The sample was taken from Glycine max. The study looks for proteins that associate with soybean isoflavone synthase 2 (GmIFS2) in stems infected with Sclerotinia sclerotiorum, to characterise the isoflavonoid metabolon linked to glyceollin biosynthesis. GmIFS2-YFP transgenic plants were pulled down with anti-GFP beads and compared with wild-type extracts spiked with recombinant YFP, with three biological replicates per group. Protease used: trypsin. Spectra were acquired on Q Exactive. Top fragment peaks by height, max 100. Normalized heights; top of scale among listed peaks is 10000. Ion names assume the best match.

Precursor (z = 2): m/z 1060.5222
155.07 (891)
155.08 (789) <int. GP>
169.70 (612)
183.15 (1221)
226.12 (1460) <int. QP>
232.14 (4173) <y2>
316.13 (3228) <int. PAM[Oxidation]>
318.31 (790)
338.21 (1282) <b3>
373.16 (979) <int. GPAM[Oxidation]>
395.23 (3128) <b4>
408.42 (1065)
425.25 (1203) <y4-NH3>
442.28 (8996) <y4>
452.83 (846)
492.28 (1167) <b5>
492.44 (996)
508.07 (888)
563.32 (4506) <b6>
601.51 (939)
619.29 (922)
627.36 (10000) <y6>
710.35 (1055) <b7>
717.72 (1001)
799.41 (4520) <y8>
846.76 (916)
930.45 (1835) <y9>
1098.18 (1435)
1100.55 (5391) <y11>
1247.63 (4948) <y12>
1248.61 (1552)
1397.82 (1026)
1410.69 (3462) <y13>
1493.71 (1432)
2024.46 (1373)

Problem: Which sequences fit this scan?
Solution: [Gln->pyro-Glu]-QLIGPAM[Oxidation]YFGLMGDGQPIGR, probability 99%

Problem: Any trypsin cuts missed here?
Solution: None present.

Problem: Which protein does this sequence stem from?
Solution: UDP-arabinopyranose mutase (LOC100809983, I1JEI0), residues 220 to 239; the same sequence is also encoded elsewhere (other genes: 3).

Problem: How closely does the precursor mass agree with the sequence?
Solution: By calculation the m/z is 1060.5188, which means an error of +3.2 ppm.